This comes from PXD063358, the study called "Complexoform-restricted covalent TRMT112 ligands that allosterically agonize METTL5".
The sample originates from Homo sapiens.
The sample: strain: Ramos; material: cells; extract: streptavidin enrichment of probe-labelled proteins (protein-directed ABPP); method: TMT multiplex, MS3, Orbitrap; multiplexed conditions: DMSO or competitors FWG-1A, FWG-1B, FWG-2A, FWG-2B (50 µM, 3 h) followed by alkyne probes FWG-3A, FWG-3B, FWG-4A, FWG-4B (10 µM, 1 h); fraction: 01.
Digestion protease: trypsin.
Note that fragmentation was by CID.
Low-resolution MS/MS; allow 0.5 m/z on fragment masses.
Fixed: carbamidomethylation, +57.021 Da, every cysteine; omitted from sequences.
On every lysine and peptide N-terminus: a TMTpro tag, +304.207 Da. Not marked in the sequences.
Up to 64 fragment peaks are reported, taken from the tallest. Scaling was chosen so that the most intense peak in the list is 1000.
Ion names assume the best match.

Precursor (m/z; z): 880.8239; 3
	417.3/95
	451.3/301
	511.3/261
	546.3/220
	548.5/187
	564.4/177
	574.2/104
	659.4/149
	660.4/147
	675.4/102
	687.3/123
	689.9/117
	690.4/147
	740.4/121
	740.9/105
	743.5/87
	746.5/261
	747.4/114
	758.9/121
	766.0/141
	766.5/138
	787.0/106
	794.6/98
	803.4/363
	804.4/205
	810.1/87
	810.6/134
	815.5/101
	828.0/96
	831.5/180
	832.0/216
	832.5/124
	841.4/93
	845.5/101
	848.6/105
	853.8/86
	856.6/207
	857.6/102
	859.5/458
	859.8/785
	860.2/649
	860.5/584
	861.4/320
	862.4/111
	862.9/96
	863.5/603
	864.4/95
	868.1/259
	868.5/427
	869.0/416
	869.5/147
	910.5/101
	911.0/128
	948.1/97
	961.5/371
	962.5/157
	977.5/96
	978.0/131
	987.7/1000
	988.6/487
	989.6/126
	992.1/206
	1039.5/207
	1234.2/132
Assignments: 417.3 is y3 +ELR, 546.3 is y4 +E, 659.4 is y5 +L, 746.5 is y6 +S, 803.4 is y7 +G, 860.5 is y8 +G, 961.5 is y9 +T, 987.7 is b7, 740.4 is b11^2, 948.1 is b16^2, 856.6 is b6-H2O, 831.5 is b13-H2O^2, 910.5 is b15-H2O^2, 747.4 is y6 iso1, 804.4 is y7 iso1, 861.4 is y8 iso1, 962.5 is y9 iso1, 988.6 is b7 iso1
Sequences that fit:
- GQAVTLLPFFTSLTGGSLEELR (90%)
Modifications: only the fixed ones
Molecular formula: C114[13C]7H195N27[15N]2O36
Precursor error: +0.1 ppm
Matched intensity: 36%
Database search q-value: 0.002
Organism: Homo sapiens
Precursor neutral mass: 2639.450 Da
Order not shown by the fragments: G1-L7, P8-T11, S12-L13, E20-R22